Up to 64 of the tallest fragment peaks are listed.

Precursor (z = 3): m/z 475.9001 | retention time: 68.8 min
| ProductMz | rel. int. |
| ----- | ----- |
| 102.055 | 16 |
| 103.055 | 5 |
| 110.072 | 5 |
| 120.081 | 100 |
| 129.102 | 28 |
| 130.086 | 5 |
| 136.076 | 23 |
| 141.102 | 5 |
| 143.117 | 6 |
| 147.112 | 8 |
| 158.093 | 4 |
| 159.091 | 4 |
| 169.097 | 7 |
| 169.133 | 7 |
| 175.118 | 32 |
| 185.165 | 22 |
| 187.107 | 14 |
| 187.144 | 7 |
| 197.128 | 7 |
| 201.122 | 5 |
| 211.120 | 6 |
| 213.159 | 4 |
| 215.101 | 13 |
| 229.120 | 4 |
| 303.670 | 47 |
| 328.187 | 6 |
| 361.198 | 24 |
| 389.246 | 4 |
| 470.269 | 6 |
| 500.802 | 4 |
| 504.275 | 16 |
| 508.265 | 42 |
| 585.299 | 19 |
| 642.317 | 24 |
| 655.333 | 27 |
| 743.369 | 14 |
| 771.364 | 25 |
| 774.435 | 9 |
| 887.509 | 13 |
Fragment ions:
- 175.118: y_1 +R
- 361.198: y_2 +W
- 508.265: y_3 +F
- 655.333: y_4 +F
- 470.269: b_4
- 585.299: b_5 +D
- 642.317: b_6 +G
- 771.364: b_7 +E
- 158.093: y_1-NH3
- 211.120: b_2-NH3
- 743.369: a_7
- 102.055: immonium E
- 120.081: immonium F
- 159.091: immonium W
Proposed sequence: ARLEDGEFFWR
Estimated confidence: 99%
Intensity explained: 56%
Backbone bonds with an ion: 7 of 10
From protein: Glycine--tRNA ligase beta subunit (glyS, Q8CWY5)
Precursor neutral mass: 1424.678 Da
Peptide ends: one end was not made by the enzyme

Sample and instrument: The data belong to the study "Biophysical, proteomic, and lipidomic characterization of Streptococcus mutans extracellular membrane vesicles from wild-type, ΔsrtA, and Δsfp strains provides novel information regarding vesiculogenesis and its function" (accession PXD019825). The sample was prepared from Streptococcus mutans serotype C. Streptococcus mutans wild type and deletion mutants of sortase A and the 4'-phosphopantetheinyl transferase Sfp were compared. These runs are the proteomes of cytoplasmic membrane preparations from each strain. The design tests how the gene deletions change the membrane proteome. Sample details: material: cytoplasmic membrane; medium: Terleckyj defined medium; genotype: wild type. The sample was digested using trypsin. Analysis was carried out on Q Exactive HF.